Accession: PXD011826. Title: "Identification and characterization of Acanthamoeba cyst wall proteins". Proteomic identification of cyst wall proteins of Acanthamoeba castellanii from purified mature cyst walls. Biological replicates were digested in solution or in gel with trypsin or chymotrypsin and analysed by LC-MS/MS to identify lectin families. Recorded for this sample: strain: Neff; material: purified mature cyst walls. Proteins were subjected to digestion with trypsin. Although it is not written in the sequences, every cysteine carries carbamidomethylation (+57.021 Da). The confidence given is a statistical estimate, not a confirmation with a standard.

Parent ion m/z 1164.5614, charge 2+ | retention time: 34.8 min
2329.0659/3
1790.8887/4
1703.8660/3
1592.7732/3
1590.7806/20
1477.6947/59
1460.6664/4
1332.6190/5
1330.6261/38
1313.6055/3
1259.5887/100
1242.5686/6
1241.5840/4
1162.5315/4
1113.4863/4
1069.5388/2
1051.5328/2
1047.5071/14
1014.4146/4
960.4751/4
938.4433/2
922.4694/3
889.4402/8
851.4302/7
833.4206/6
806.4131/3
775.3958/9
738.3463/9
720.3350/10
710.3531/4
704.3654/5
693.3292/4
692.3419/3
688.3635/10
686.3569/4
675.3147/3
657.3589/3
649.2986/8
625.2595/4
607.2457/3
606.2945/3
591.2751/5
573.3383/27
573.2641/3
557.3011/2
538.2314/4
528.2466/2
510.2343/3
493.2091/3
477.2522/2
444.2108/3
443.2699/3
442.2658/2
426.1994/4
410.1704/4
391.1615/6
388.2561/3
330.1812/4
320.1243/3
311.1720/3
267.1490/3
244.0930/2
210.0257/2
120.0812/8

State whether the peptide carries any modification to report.
Yes. Present: deamidation on N17.

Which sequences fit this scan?
FFDGASLIFAPDSANSN[+0.9840]GQAAVK
Estimated probability: 99%

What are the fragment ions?
388.2561  y4+
573.3383  y6+
688.3635  y7+
775.3958  y8+
889.4402  y9+
960.4751  y10+
1047.5071  y11+
1162.5315  y12+
1259.5887  y13+
1330.6261  y14+
1477.6947  y15+
1590.7806  y16+
1703.8660  y17+
1790.8887  y18+
410.1704  b3+
538.2314  b5+
625.2595  b6+
738.3463  b7+
851.4302  b8+
1069.5388  b10+
573.2641  y12-NH3++
1241.5840  y13-H2O+
1242.5686  y13-NH3+
1313.6055  y14-NH3+
1460.6664  y15-NH3+
922.4694  y19-H2O++
720.3350  b7-H2O+
833.4206  b8-H2O+
1051.5328  b10-H2O+
267.1490  a2+
510.2343  a5+
710.3531  a7+
244.0930  internal DGA
320.1243  internal FDG
391.1615  internal FDGA
120.0812  imm F

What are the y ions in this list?
y4, y6, y7, y8, y9, y10, y11, y12, y13, y14, y15, y16, y17 and y18.

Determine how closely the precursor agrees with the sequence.
The calculated m/z comes out at 1164.5608, for an error of +0.5 ppm.